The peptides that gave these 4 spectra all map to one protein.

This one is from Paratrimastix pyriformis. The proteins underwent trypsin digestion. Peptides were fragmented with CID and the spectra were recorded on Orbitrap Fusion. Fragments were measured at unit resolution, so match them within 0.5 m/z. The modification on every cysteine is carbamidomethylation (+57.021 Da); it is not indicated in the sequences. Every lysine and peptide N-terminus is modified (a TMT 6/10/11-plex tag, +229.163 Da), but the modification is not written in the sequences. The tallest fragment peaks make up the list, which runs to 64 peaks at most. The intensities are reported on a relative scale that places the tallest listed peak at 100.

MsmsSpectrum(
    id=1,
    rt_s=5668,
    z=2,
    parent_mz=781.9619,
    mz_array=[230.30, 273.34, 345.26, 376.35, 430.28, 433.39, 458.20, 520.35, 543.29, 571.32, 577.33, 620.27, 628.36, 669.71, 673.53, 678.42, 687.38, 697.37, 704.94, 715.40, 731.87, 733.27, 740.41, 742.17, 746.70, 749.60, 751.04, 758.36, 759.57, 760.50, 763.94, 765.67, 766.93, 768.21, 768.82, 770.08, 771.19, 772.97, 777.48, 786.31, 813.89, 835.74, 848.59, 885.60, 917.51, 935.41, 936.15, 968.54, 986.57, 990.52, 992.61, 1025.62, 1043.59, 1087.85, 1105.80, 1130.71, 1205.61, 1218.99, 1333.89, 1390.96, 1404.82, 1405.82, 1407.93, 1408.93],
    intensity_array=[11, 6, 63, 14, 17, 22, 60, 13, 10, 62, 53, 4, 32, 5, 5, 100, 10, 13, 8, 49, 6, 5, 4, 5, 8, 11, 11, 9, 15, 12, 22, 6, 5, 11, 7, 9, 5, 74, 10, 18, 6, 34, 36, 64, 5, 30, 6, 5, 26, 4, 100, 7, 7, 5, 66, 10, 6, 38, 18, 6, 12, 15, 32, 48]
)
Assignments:
  345.26 b1
  376.35 y1
  430.28 a2
  433.39 y2
  458.20 b2
  520.35 y3
  543.29 a3
  571.32 b3
  577.33 y4
  628.36 b4
  678.42 y5
  687.38 a5
  697.37 b5-H2O
  715.40 b5
  759.57 y6-H2O
  772.97 precursor-H2O^2
  777.48 y6
  786.31 b6
  848.59 y7
  885.60 b7
  917.51 y8-H2O
  935.41 y8
  968.54 b8-H2O
  986.57 b8
  992.61 y9
  1025.62 b9-H2O
  1043.59 b9
  1105.80 y10
  1130.71 b10
  1218.99 y11
Peptide matches:
#1 DILGSAVTGSGK 99%

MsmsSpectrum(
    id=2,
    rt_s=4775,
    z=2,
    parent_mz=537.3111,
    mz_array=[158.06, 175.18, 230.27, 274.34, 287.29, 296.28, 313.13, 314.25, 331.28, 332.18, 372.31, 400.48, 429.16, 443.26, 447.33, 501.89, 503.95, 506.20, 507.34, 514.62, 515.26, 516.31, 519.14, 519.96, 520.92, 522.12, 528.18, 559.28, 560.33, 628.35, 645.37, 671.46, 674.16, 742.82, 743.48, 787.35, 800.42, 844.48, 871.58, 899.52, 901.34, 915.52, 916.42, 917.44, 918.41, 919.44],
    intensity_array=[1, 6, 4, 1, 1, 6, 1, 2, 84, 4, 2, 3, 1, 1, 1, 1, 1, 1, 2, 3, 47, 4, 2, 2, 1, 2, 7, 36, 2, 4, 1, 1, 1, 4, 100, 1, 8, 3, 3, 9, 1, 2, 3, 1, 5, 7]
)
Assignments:
  175.18 y1
  314.25 y3-NH3
  331.28 y3
  372.31 a2
  400.48 b2
  515.26 b3
  516.31 b3 M+1
  559.28 y5
  560.33 y5 M+1
  628.35 b4
  743.48 b5
  800.42 b6
  871.58 a7
  899.52 b7
Peptide matches:
#1 GLDIDGVR 99%

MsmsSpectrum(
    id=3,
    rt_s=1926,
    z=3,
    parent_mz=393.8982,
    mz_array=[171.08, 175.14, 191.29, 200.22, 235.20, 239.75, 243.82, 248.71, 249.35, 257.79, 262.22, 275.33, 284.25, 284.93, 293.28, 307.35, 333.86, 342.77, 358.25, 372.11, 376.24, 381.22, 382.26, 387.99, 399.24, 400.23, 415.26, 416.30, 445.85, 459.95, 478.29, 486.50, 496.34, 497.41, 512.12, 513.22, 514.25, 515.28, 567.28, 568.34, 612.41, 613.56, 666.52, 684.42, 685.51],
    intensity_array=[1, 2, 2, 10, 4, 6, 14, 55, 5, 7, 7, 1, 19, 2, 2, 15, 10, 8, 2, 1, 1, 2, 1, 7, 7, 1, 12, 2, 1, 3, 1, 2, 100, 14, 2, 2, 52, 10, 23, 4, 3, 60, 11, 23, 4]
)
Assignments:
  175.14 y1
  200.22 y3^2
  239.75 y4-H2O^2
  248.71 y4^2
  262.22 y2
  284.25 y5^2
  307.35 b4^2
  333.86 y6^2 or b5-H2O^2
  342.77 b5^2
  358.25 b1
  399.24 y3
  400.23 y3 M+1
  415.26 b2
  416.30 b2 M+1
  459.95 b7^2
  496.34 y4
  497.41 y4 M+1
  514.25 b3
  515.28 b3 M+1
  567.28 y5
  568.34 y5 M+1
  613.56 b4
  666.52 y6 or b5-H2O
  684.42 b5
  685.51 b5 M+1
Peptide matches:
#1 QGVVAPHSR 99%

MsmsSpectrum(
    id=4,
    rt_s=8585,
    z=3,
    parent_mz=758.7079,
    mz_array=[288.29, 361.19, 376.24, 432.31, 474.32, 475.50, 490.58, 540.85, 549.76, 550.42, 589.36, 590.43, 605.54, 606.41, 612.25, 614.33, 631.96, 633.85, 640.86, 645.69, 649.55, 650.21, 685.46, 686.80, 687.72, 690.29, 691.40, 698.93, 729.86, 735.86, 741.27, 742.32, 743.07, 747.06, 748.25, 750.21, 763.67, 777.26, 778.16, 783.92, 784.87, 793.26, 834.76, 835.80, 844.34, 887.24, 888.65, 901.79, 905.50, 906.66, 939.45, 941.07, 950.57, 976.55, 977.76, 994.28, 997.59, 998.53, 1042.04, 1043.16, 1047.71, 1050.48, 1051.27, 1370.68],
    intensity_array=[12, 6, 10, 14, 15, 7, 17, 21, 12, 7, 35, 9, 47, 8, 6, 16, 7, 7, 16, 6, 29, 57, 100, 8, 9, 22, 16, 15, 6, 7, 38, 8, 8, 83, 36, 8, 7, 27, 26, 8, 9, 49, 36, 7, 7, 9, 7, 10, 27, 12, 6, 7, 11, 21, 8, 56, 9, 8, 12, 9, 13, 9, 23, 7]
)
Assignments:
  288.29 y2
  361.19 b1
  432.31 b2
  474.32 y3
  589.36 y4
  590.43 y4 M+1
  605.54 b9-H2O^2
  614.33 b9^2
  640.86 b10-H2O^2
  650.21 b10^2
  685.46 b11^2
  690.29 y5
  783.92 b13-H2O^2
  793.26 b13^2
  834.76 b14-H2O^2
  905.50 y7
  906.66 y7 M+1
  976.55 y8
  994.28 b16^2
  997.59 b7
  1047.71 y9
  1050.48 b17^2
Peptide matches:
#1 MAPSFSFTEAAQSTDWLR 99%

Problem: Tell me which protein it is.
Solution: DEAD-box ATP-dependent RNA helicase 28 (PAPYR_582, A0ABQ8UTZ3).

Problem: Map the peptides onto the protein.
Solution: MAPSFSFTEAAQSTDWLR (90-107), DILGSAVTGSGK (254-265), QGVVAPHSR (498-506), GLDIDGVR (521-528).

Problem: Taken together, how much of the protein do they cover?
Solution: They cover 6% of the protein, 47 of its 813 residues.